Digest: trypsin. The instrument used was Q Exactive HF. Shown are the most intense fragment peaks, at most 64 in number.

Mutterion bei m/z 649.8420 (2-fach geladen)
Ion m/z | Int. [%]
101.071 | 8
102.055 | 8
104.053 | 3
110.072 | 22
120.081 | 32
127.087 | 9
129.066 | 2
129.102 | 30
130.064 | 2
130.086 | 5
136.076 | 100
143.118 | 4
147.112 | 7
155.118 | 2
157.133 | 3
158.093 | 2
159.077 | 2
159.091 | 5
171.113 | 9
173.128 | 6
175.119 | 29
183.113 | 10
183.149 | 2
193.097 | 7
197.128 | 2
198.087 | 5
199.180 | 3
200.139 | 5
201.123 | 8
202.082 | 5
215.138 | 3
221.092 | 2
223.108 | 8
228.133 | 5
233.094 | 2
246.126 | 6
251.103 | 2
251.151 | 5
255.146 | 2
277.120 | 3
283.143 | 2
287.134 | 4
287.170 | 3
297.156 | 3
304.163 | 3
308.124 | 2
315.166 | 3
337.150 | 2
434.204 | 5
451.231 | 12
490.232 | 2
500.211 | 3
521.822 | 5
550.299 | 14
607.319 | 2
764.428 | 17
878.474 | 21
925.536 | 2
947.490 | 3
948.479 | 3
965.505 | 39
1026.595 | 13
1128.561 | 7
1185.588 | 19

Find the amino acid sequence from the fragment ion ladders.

The neutral mass of the precursor (m/z 649.8420, 2+) is 1297.669 Da.

Beginning at water plus a proton (19.018), read the y ions from the C-terminus:
y1 175.119: +156.101 = R
y2 304.163: +129.044 = E
y3 451.231: +147.068 = F
y4 550.299: +99.068 = V
y6 764.428: +214.129 = a gap that could be L/I + T
y7 878.474: +114.046 = N
y8 965.505: +87.031 = S
y9 1128.561: +163.056 = Y
y10 1185.588: +57.027 = G
From the final y ion to the full peptide (MH+): 113.09 = L/I

Putting the steps together: LGYSN{214.129}VFER. This is not a full sequence. L is written for L/I.

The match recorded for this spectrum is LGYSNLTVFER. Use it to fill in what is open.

LT weighs 214.132, for the gap of 214.129.
Total: 1297.667 Da calculated, 1297.669 Da from the precursor.

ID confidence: 99%
Explained peaks: Imm-Y at 136.076, y8 at 965.505, Imm-F at 120.081, y1 at 175.119, y7 at 878.474, y10 at 1185.588, y6 at 764.428, y4 at 550.299, y3 at 451.231, int TV-H2O at 183.113, b2 at 171.113, Imm-E at 102.055, int YS-CO at 223.108, int TV at 201.123, int GY-CO at 193.097, y9 at 1128.561, int TV-CO at 173.128, int SN at 202.082, y3-NH3 at 434.204, int NL at 228.133, int NL-CO at 200.139, y2-NH3 at 287.134, a2 at 143.118, y2 at 304.163, int LT at 215.138, int SNL-H2O at 297.156, int FE at 277.120, y8-NH3 at 948.479, y8-H2O at 947.490, int SNL at 315.166, int LT-H2O at 197.128, y1-NH3 at 158.093, int GYS at 308.124, int GY at 221.092, int YS at 251.103, int YS-H2O at 233.094